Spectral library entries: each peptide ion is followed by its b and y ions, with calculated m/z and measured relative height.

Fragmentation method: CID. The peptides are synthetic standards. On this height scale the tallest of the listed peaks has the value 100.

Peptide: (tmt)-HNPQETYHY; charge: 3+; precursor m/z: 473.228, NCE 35
[182.08, 19%] <y1>,[184.12, 3%] <b1^2+>,[241.61, 32%] <y3^2+>,[289.67, 12%] <b3^2+>,
[292.13, 4%] <y4^2+>,[319.14, 14%] <y2>,[353.70, 59%] <b4^2+>,[356.65, 5%] <y5^2+>,
[367.23, 52%] <b1>,[418.22, 30%] <b5^2+>,[420.68, 5%] <y6^2+>,[481.27, 100%] <b2>,
[482.20, 35%] <y3>,[526.23, 16%] <y8^2+>,[550.27, 13%] <b7^2+>,[578.32, 2%] <b3>,
[583.25, 30%] <y4>,[618.80, 27%] <b8^2+>,[706.38, 2%] <b4>,[712.29, 66%] <y5>,
[840.35, 9%] <y6>,[937.41, 10%] <y7>,[1099.54, 2%] <b7>

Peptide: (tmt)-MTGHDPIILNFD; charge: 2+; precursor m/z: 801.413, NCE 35
[281.11, 4%] <y2>,[361.21, 2%] <b1>,[395.16, 4%] <y3>,[434.71, 9%] <b6^2+>,
[462.26, 1%] <b2>,[491.25, 55%] <b7^2+>,[508.24, 7%] <y4>,[519.28, 2%] <b3>,
[547.80, 40%] <b8^2+>,[604.34, 53%] <b9^2+>,[621.32, 6%] <y5>,[656.34, 11%] <b4>,
[661.36, 100%] <b10^2+>,[734.89, 86%] <b11^2+>,[771.37, 51%] <b5>,[831.46, 12%] <y7>,
[868.42, 1%] <b6>,[946.49, 2%] <y8>,[981.50, 27%] <b7>,[1094.59, 34%] <b8>,
[1207.67, 14%] <b9>

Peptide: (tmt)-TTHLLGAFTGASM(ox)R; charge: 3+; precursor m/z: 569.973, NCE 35
[175.12, 1%] <y1>,[285.17, 23%] <b3^2+>,[319.65, 1%] <y6^2+>,[322.15, 1%] <y2>,
[331.22, 2%] <b1>,[341.71, 63%] <b4^2+>,[393.18, 9%] <y7^2+>,[398.25, 46%] <b5^2+>,
[409.19, 5%] <y3>,[426.76, 82%] <b6^2+>,[428.70, 3%] <y8^2+>,[432.27, 7%] <b2>,
[457.21, 3%] <y9^2+>,[462.28, 100%] <b7^2+>,[480.22, 8%] <y4>,[513.76, 5%] <y10^2+>,
[535.81, 44%] <b8^2+>,[537.24, 49%] <y5>,[586.34, 22%] <b9^2+>,[614.85, 8%] <b10^2+>,
[638.29, 39%] <y6>,[638.83, 13%] <y12^2+>,[650.37, 12%] <b11^2+>,[682.41, 14%] <b4>,
[693.88, 7%] <b12^2+>,[767.40, 6%] <b13^2+>,[785.36, 33%] <y7>,[795.49, 3%] <b5>,
[852.51, 2%] <b6>,[856.40, 10%] <y8>,[913.42, 39%] <y9>,[923.55, 3%] <b7>,
[1026.50, 9%] <y10>

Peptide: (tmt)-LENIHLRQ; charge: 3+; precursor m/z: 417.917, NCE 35
[147.08, 4%] <y1>,[277.16, 54%] <y4^2+>,[303.18, 15%] <y2>,[333.71, 12%] <y5^2+>,
[343.25, 8%] <b1>,[390.73, 15%] <y6^2+>,[455.25, 3%] <y7^2+>,[472.30, 24%] <b2>,
[475.29, 7%] <b6^2+>,[553.32, 100%] <y4>,[586.34, 82%] <b3>,[666.40, 1%] <y5>,
[699.42, 54%] <b4>

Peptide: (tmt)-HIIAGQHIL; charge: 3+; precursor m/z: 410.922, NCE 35
[240.66, 7%] <b2^2+>,[245.19, 5%] <y2>,[284.17, 12%] <y5^2+>,[297.20, 37%] <b3^2+>,
[319.68, 3%] <y6^2+>,[332.72, 18%] <b4^2+>,[361.23, 4%] <b5^2+>,[367.23, 100%] <b1>,
[376.23, 7%] <y7^2+>,[382.24, 2%] <y3>,[425.26, 4%] <b6^2+>,[432.77, 2%] <y8^2+>,
[480.31, 57%] <b2>,[493.79, 61%] <b7^2+>,[510.30, 1%] <y4>,[550.33, 5%] <b8^2+>,
[567.32, 15%] <y5>,[593.40, 4%] <b3>,[638.36, 57%] <y6>,[751.45, 4%] <y7>,
[849.51, 3%] <b6>

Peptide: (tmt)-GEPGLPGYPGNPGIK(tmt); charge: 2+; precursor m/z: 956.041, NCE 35
[287.19, 3%] <b1>,[376.28, 16%] <y1>,[416.23, 38%] <b2>,[456.28, 2%] <y7^2+>,
[489.36, 4%] <y2>,[513.29, 3%] <b3>,[546.38, 3%] <y3>,[570.31, 26%] <b4>,
[614.85, 11%] <y10^2+>,[643.43, 63%] <y4>,[671.39, 1%] <y11^2+>,[683.39, 74%] <b5>,
[748.43, 10%] <y13^2+>,[757.48, 4%] <y5>,[780.45, 2%] <b6>,[812.95, 1%] <y14^2+>,
[814.50, 4%] <y6>,[837.47, 8%] <b7>,[911.55, 84%] <y7>,[1000.53, 42%] <b8>,
[1074.61, 6%] <y8>,[1131.64, 5%] <y9>,[1154.60, 2%] <b10>,[1228.69, 100%] <y10>,
[1268.65, 27%] <b11>,[1341.77, 2%] <y11>,[1422.72, 2%] <b13>,[1495.85, 29%] <y13>,
[1535.81, 8%] <b14>

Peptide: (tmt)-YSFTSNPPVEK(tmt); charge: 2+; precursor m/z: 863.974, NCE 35
[376.28, 16%] <y1>,[393.23, 7%] <b1>,[399.75, 2%] <y5^2+>,[480.27, 7%] <b2>,
[505.32, 10%] <y2>,[604.39, 2%] <y3>,[627.33, 10%] <b3>,[701.44, 15%] <y4>,
[728.38, 13%] <b4>,[798.49, 100%] <y5>,[815.41, 13%] <b5>,[912.54, 15%] <y6>,
[929.46, 70%] <b6>,[999.57, 14%] <y7>,[1026.51, 6%] <b7>,[1100.61, 10%] <y8>,
[1222.63, 5%] <b9>,[1247.68, 6%] <y9>,[1334.72, 12%] <y10>,[1351.67, 10%] <b10>

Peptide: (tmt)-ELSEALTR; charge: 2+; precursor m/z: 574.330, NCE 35
[175.12, 13%] <y1>,[230.65, 1%] <y4^2+>,[276.17, 4%] <y2>,[359.21, 48%] <b1>,
[389.25, 3%] <y3>,[460.29, 100%] <y4>,[472.30, 35%] <b2>,[559.33, 21%] <b3>,
[589.33, 5%] <y5>,[676.36, 29%] <y6>,[688.37, 97%] <b4>,[759.41, 73%] <b5>,
[789.45, 68%] <y7>,[872.49, 63%] <b6>,[973.54, 41%] <b7>

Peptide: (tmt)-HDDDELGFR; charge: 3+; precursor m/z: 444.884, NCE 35
[368.68, 4%] <y6^2+>,[426.20, 2%] <y7^2+>,[482.26, 9%] <b2>,[483.71, 4%] <y8^2+>,
[492.29, 100%] <y4>,[506.23, 15%] <b7^2+>,[579.77, 4%] <b8^2+>,[597.28, 11%] <b3>,
[621.34, 32%] <y5>,[712.31, 13%] <b4>,[736.36, 23%] <y6>,[841.35, 36%] <b5>,
[851.39, 4%] <y7>